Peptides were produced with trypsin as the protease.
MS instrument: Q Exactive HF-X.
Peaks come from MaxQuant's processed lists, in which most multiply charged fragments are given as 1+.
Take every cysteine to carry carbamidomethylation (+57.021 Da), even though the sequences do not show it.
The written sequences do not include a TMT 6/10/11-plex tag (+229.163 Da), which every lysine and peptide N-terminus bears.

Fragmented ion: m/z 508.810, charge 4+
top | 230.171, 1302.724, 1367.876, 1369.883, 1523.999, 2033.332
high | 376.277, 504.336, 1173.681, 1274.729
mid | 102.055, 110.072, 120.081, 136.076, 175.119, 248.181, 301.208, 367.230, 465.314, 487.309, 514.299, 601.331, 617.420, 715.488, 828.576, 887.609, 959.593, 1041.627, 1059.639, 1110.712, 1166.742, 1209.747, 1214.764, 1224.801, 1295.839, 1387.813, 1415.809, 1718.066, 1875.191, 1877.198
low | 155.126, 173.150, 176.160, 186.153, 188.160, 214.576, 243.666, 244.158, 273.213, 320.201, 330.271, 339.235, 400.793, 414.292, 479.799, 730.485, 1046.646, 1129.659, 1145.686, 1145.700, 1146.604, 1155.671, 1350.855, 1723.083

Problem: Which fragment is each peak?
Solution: {"y1 +K": 376.28, "y2 +Q": 504.34, "y3 +L": 617.42, "b1 +H": 367.23, "b2 +F": 514.30, "b3 +S": 601.33, "b4^2 +K": 479.80, "b4^3": 320.20, "b5 +T": 1059.64, "b6 +N": 1173.68, "b7 +E": 1302.72, "b8 +L": 1415.81, "y2-NH3": 487.31, "y2-NH3^2": 244.16, "b5-H2O": 1041.63, "b6-H2O": 1155.67, "a1": 339.24, "a6": 1145.69, "a7": 1274.73, "a8": 1387.81, "immonium E": 102.06, "immonium H": 110.07, "immonium F": 120.08, "cleaved tag": 230.17}

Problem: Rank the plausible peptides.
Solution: HFSKTNELLQK [99%]